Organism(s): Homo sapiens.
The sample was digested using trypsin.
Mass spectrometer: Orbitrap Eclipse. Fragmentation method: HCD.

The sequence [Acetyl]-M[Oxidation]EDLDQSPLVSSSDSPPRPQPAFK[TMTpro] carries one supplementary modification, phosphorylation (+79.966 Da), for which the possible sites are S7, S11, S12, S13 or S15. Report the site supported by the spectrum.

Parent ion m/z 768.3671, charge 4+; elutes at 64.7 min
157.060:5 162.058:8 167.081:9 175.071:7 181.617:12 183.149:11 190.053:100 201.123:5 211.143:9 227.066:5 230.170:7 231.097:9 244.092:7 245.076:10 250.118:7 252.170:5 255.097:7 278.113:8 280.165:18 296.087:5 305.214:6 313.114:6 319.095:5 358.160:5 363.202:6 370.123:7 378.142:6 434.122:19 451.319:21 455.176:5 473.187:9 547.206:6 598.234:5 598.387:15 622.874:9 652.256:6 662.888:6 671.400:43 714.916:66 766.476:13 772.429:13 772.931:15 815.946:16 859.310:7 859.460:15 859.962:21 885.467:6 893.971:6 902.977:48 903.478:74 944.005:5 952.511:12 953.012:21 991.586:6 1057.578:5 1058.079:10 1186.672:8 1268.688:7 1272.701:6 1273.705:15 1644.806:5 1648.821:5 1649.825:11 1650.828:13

A modification at S7 accounts for y14(2+) at 902.977, y15(2+) at 952.511 and y17(2+) at 1057.578, whereas one at S11 does not. Take y13(2+) at 859.460, y14(2+) at 902.977 and y15(2+) at 952.511: this evidence fits S7 and not S12. The observation of y12(2+) at 815.946, y13(2+) at 859.460 and y14(2+) at 902.977 is consistent with S7 and inconsistent with S13. The site is S7: [Acetyl]-M[Oxidation]EDLDQS[Phospho]PLVSSSDSPPRPQPAFK[TMTpro].

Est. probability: 0.99
Peaks accounted for: 190.053 b1, 903.478 y14(2+)+i, 714.916 y10(2+), 902.977 y14(2+), 671.400 y9(2+), 451.319 y1, 859.962 y13(2+)+i, 953.012 y15(2+)+i, 434.122 b3, 815.946 y12(2+), 772.931 y11(2+)+i, 859.460 y13(2+), 598.387 y2, 766.476 y4, 772.429 y11(2+), 952.511 y15(2+), 183.149 int PL-CO, 1058.079 y17(2+)+i, 245.076 int ED, 622.874 y8(2+), 473.187 int EDLD, 211.143 int PL, 162.058 a1, 255.097 b2-CH4SO, 175.071 int SS, 370.123 b3-CH4SO, 859.310 b7-H3PO4, 244.092 int DQ, 893.971 y14-H2O(2+), 305.214 tag ion, 991.586 y6, 662.888 y9-NH3(2+), 547.206 b4, 378.142 int S[Phospho]PL, 1057.578 y17(2+), 157.060 int SS-H2O, 319.095 b2, 598.234 b5-CH4SO, 944.005 y15-NH3(2+), 227.066 int ED-H2O, 358.160 int EDL